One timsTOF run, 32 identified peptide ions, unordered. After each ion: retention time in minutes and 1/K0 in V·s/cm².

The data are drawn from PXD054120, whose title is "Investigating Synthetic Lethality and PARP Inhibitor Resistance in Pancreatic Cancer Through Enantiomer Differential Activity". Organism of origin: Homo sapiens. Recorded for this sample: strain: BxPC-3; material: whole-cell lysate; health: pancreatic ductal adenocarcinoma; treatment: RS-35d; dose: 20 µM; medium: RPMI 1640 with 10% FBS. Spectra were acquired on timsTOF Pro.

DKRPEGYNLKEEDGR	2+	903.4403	14.1	1.065
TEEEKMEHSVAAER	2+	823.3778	16.0	1.061
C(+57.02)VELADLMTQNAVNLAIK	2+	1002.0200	50.9	1.316
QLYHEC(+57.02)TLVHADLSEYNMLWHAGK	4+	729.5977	40.1	0.969
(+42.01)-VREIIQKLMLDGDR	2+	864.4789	48.3	1.162
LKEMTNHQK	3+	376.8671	6.8	0.686
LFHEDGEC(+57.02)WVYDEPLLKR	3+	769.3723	38.8	1.018
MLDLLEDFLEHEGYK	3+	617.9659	56.4	0.866
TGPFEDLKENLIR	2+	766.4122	37.7	1.044
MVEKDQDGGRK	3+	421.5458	5.8	0.743
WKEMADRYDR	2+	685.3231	17.1	0.956
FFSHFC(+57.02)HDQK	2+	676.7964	16.8	1.008
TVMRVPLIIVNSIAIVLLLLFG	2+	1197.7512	59.0	1.397
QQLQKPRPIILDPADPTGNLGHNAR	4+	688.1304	29.2	1.006
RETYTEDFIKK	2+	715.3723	27.3	1.005
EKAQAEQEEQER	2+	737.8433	7.3	0.948
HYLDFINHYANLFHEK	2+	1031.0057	43.0	1.220
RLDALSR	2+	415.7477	15.0	0.793
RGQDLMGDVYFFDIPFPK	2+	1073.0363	55.4	1.247
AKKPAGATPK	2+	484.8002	3.9	0.813
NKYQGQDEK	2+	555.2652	5.8	0.853
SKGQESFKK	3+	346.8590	5.0	0.685
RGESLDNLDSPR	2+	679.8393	19.9	0.990
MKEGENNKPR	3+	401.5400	5.1	0.733
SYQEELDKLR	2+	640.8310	26.3	0.963
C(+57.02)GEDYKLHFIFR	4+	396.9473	33.7	0.760
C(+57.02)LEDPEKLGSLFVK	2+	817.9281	39.9	1.112
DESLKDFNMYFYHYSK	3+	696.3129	39.5	0.943
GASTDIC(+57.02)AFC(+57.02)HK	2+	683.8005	21.6	0.977
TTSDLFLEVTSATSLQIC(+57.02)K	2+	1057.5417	58.5	1.211
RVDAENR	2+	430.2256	6.1	0.779
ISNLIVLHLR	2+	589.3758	36.0	0.955